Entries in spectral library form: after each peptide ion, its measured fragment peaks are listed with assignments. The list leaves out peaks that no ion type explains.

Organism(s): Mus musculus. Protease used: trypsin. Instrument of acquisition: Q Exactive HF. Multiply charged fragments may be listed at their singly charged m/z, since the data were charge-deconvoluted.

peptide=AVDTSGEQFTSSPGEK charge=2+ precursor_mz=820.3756
143.118:614 a_2
171.113:349 b_2
217.082:149 int(DT)
286.140:231 b_3
387.186:99 b_4
430.229:1000 y_4
456.208:141 b_5-H2O
517.262:272 y_5
604.293:394 y_6
705.341:469 y_7
811.372:83 parent-H2O++
852.410:830 y_8
963.442:116 y_9-NH3
980.470:700 y_9
1109.519:151 y_10
1166.535:769 y_11
1253.564:828 y_12
1354.613:73 y_13
1469.645:373 y_14
P(correct): 0.99

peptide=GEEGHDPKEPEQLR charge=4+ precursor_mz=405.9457
158.092:65 y_1-NH3
159.077:350 a_2
175.119:226 y_1
187.072:201 b_2
288.203:199 y_2
306.120:124 int(EGH-H2O)
310.115:106 int(GHD)
313.169:32 y_5-NH3++
324.131:59 int(EGH)
337.187:87 int(PKE-H2O)
355.198:167 int(PKE)
399.235:89 y_3-NH3
416.262:283 y_3
439.158:260 int(EGHD)
450.251:31 y_7++
470.226:33 int(DPKE)
527.293:51 y_4-H2O
545.305:110 y_4
625.221:32 b_6
625.332:84 y_5-NH3
642.358:1000 y_5
753.391:75 y_6-H2O
771.400:274 y_6
978.536:89 y_8-H2O
996.548:467 y_8
P(correct): 0.99

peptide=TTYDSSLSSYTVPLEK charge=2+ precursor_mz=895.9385
175.107:48 a_2
183.149:18 int(PL-CO)
185.092:28 b_2-H2O
203.102:112 b_2
211.143:25 int(PL)
251.102:25 int(SY)
258.144:47 y_2-H2O
276.155:62 y_2
279.097:35 int(YD)
340.186:69 int(PLE)
348.155:51 b_3-H2O
362.136:15 int(TYD-H2O)
366.127:20 int(YDS)
380.144:17 int(TYD)
389.235:25 y_3
481.192:33 b_4
486.292:1000 y_4
585.359:21 y_5
686.408:66 y_6
768.343:21 b_7
849.471:41 y_7
936.502:83 y_8
1023.532:289 y_9
1136.615:63 y_10
1223.651:90 y_11
1310.682:102 y_12
1425.711:68 y_13
P(correct): 0.99

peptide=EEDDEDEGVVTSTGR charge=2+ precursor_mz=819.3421
259.094:74 b_2
356.112:68 b_3-H2O
374.120:76 b_3
471.136:149 b_4-H2O
521.267:1000 y_5
620.337:763 y_6
776.426:719 y_8
905.470:103 y_9
1020.495:275 y_10
P(correct): 0.99